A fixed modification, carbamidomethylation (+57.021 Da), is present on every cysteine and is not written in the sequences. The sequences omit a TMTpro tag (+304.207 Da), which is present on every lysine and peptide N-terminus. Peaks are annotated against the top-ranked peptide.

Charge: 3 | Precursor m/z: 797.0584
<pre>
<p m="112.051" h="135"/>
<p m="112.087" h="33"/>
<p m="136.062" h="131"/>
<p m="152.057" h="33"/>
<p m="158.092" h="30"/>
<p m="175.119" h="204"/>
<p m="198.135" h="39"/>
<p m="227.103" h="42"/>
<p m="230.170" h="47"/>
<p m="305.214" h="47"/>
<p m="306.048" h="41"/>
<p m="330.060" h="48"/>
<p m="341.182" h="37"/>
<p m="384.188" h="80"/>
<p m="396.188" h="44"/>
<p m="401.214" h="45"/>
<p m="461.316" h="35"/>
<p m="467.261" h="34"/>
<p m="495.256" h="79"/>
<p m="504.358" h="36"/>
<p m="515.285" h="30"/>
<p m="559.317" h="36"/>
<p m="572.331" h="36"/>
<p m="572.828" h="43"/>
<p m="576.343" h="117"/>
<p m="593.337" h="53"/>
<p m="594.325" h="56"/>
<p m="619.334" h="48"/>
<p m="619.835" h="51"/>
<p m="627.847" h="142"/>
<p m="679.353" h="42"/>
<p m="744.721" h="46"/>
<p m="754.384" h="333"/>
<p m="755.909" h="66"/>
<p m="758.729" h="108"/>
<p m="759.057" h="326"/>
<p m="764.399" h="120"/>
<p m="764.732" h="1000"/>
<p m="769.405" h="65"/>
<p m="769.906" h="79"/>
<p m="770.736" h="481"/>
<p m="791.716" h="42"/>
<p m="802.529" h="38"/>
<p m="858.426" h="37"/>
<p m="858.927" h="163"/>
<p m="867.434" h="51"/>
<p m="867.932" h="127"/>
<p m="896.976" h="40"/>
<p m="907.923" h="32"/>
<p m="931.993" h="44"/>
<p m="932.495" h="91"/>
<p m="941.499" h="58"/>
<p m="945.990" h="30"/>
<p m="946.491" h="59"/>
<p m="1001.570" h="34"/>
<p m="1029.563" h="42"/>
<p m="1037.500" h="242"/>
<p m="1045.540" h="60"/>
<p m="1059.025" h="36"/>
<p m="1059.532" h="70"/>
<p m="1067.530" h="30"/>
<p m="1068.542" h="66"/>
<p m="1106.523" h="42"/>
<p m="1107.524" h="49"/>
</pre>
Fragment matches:
y1: 175.119
y3: 401.214
y8: 754.384
y11: 1037.500
b1: 461.316
b2: 576.343
b7: 1029.563
b7++: 515.285
b8++: 593.337
y1-NH3: 158.092
y3-NH3: 384.188
y12-H3PO4: 1106.523
y18-H3PO4++: 858.426
b2-NH3: 559.317
b9-H3PO4++: 627.847
b12-H3PO4++: 769.405
b17-H3PO4++: 945.990
a7: 1001.570
precursor-H3PO4+++: 764.399
imm. R-NH3: 112.087
whole tag: 305.214
b12-H3PO4++ isotope: 769.906
b17-H3PO4++ isotope: 946.491
y12-H3PO4 isotope: 1107.524
Likeliest peptide: RDGPGLERS[Phospho]PGEPGGAAPER (prob. 0.90)
PTMs: phosphorylation on S9 | Matched intensity: 33% | From protein: NAD-dependent protein deacetylase sirtuin-1 (SIRT1, Q96EB6) | Position in protein: 39-58 | Species: Homo sapiens | Order not fixed by the main ion series: G3-E7, P10-E12, P13-A17, P18-E19

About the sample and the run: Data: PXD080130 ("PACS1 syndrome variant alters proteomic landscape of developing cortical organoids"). Biological source: Homo sapiens. The sample: material: cortical organoids. Cleaved with trypsin. The peptide ions were fragmented by HCD; the mass spectrometer was Orbitrap Fusion Lumos.